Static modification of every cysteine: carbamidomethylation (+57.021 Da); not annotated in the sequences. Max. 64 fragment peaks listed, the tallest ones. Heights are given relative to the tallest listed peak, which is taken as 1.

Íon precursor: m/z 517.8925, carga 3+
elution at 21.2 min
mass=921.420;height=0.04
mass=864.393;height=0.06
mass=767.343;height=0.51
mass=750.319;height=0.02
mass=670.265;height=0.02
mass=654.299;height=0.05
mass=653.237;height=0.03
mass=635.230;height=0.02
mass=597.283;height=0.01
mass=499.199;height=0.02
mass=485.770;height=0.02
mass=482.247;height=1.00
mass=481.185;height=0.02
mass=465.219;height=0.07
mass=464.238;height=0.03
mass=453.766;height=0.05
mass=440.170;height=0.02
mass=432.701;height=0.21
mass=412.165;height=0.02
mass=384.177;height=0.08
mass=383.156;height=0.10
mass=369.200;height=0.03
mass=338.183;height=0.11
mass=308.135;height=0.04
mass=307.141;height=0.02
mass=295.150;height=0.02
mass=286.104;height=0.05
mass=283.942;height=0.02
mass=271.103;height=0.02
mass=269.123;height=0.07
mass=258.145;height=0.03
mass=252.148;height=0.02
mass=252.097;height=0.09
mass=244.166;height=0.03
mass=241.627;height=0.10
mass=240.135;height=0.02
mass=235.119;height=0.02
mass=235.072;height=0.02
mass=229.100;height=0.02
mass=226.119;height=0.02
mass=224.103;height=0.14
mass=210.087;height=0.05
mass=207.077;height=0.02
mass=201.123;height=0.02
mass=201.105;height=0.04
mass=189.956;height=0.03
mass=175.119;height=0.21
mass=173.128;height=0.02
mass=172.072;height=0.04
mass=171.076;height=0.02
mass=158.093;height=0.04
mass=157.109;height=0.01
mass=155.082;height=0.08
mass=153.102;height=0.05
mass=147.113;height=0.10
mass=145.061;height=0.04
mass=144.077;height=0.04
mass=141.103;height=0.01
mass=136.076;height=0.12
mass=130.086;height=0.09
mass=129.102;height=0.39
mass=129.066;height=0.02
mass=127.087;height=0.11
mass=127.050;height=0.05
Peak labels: internal GS-H2O (127.050); internal GP-CO (127.087); a2 (144.077); internal GS (145.061); internal GP (155.082); y1-H2O (157.109); y1-NH3 (158.093); internal P[Oxidation]G (171.076); b2 (172.072); y1 (175.119); internal PM-CO (201.105); internal PM (229.100); y4++ (241.627); b3-NH3 (252.097); b3 (269.123); internal P[Oxidation]GD (286.104); y2-NH3 (295.150); internal P[Oxidation]GH (308.135); y3 (369.200); internal PP[Oxidation]GD (383.156); y7++ (384.177); y8++ (432.701); y4-H2O (464.238); y4-NH3 (465.219); y4 (482.247); y5 (597.283); y6 (654.299); b8-H2O (670.265); y7-NH3 (750.319); y7 (767.343); y8 (864.393); y9 (921.420)
What it could be: {"NGPMGSSGPP[Oxidation]GDP[Oxidation]GHR": 0.90}
PTMs: oxidation on P10 and oxidation on P13; Formula: C61H94N22O24S; Monoisotopic mass: 1550.6532 Da; Precursor error: +1.6 ppm; Backbone bonds with an ion: 10 of 15; Neutral mass: 1550.656 Da; Order taken from the database: N1-G2, M4-S7, G14-H15

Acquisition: Protease for the digest: trypsin. MS used: Q Exactive.